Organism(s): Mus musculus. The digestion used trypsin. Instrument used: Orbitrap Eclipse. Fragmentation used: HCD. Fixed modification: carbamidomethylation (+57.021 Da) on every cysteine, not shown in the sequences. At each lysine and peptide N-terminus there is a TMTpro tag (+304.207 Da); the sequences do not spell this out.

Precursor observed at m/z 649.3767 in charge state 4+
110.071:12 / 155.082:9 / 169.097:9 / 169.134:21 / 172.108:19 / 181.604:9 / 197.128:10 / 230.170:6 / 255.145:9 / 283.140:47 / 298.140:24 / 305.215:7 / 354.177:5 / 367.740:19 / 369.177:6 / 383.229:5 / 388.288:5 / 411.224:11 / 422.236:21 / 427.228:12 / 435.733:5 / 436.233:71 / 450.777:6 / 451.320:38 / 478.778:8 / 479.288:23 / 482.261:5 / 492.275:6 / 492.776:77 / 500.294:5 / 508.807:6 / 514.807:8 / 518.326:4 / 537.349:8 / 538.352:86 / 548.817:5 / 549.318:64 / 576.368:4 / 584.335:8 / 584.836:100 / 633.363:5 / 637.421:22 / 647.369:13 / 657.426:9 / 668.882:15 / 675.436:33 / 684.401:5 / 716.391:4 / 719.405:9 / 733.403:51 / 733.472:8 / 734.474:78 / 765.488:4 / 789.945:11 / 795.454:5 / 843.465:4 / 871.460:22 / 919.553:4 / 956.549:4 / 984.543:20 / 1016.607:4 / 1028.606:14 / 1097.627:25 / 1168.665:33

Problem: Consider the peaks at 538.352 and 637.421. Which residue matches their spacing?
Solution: The observed gap, 99.069, agrees with the residue mass of valine (V), 99.068.

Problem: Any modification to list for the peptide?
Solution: None.

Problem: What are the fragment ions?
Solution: {"y1": 451.320, "y2": 538.352, "y3": 637.421, "y4": 734.474, "y4++": 367.740, "y6": 919.553, "y7": 1016.607, "y7++": 508.807, "b2": 518.326, "b3": 647.369, "b5": 871.460, "b5++": 436.233, "b6": 984.543, "b6++": 492.776, "b7": 1097.627, "b7++": 549.318, "b8": 1168.665, "b8++": 584.836, "b9++": 633.363, "b10++": 668.882, "b11++": 733.403, "b12++": 789.945, "y7-NH3++": 500.294, "b4-H2O": 716.391, "b5-H2O++": 427.228, "a5": 843.465, "a6": 956.549, "internal-PG": 155.082, "internal-AP": 169.097, "internal-PV-CO": 169.134, "internal-PV": 197.128, "internal-PGQ": 283.140, "internal-PAE": 298.140, "internal-APAE": 369.177, "internal-PAEI": 411.224, "Imm-H": 110.071, "tag ion": 305.215}

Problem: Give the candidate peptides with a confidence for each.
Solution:
1. NVESHLLAPAEIPGQPVSK | 0.99

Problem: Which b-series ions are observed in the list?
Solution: b2, b3, b5, b6, b7, b8, b9, b10, b11 and b12.

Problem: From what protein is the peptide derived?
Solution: Eukaryotic translation initiation factor 4E transporter (Eif4enif1, Q9EST3), residues 505 to 523.

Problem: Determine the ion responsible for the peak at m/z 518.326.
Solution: That's b2 at m/z 518.326, in other words the first 2 residues (NV), charge 1+.

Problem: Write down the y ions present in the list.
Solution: y1, y2, y3, y4, y6 and y7.